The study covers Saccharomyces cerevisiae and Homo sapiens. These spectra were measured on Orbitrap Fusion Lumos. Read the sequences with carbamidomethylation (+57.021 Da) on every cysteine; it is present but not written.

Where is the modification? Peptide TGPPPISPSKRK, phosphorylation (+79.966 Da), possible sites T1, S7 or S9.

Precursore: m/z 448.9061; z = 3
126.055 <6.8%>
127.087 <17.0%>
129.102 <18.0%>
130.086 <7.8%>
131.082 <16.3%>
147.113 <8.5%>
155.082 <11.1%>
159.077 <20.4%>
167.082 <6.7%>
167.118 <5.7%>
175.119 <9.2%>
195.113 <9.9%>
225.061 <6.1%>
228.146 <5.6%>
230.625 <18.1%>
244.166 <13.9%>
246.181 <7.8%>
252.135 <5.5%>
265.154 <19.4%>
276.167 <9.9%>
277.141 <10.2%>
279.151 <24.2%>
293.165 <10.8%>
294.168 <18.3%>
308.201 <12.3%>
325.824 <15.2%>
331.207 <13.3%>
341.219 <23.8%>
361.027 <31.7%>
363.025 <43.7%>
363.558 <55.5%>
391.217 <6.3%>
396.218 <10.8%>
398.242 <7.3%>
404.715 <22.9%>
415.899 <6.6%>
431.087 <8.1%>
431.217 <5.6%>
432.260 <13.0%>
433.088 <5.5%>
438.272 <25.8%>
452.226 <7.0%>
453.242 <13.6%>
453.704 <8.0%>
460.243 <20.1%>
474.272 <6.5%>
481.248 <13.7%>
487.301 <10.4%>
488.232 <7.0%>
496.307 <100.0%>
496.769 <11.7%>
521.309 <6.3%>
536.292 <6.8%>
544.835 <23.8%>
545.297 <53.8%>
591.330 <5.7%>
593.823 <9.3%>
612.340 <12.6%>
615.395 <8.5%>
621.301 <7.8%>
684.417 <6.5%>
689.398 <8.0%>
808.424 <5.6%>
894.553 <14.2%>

Localization to S7 is in line with y5^2 at 308.201 and y5 at 615.395; localization to S9 is not. The fragment evidence, b2 at 159.077, y8^2 at 496.769 and y10^2 at 593.823, agrees with S7 but not with T1. Modified at S7: TGPPPIS(ph)PSKRK.

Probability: 99%
Annotation:
- y1, 147.113
- y5, 615.395
- y5^2, 308.201
- y8^2, 496.769
- y9^2, 545.297
- y10^2, 593.823
- y10^3, 396.218
- b2, 159.077
- y1-18, 129.102
- y1-17, 130.086
- y6-98, 684.417
- y8-98, 894.553
- y9-98^2, 496.307
- y9-18^2, 536.292
- y10-98^2, 544.835
- a2, 131.082
- int(GPP), 252.135